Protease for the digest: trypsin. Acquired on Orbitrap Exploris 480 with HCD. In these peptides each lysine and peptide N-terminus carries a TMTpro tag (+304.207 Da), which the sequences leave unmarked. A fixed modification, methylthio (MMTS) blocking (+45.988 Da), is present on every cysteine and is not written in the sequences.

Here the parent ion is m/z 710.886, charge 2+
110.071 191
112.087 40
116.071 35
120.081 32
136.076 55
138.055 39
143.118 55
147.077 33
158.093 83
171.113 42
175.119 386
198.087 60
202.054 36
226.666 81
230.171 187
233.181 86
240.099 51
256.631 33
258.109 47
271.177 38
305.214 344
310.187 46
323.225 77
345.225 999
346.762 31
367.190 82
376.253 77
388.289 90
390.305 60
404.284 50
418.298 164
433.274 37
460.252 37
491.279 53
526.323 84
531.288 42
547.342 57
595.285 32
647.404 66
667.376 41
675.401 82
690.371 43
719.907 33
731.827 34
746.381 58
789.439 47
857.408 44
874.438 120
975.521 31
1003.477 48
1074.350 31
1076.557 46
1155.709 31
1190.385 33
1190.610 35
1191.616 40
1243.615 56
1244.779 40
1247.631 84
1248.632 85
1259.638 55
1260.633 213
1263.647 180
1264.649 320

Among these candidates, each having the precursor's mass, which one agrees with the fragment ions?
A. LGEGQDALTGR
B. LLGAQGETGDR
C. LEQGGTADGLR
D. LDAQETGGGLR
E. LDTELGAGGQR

C. Matched b and y ion counts: 5 for A, 3 for B, 12 for C, 5 for D and 3 for E.

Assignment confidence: 0.99
Fragment annotation: 112.09: immonium R-17, 143.12: GL-28 internal, 158.09: y1-17, 171.11: GL internal, 175.12: y1, 240.10: EQ-18 internal, 258.11: EQ internal, 271.18: y2-17, 305.21: whole tag, 345.23: y3, 390.31: a1, 418.30: b1, 460.25: y4, 531.29: y5, 547.34: b2, 647.40: a3, 675.40: b3, 746.38: y8, 789.44: b5, 857.41: y9-17, 874.44: y9, 1003.48: y10, 1076.56: b8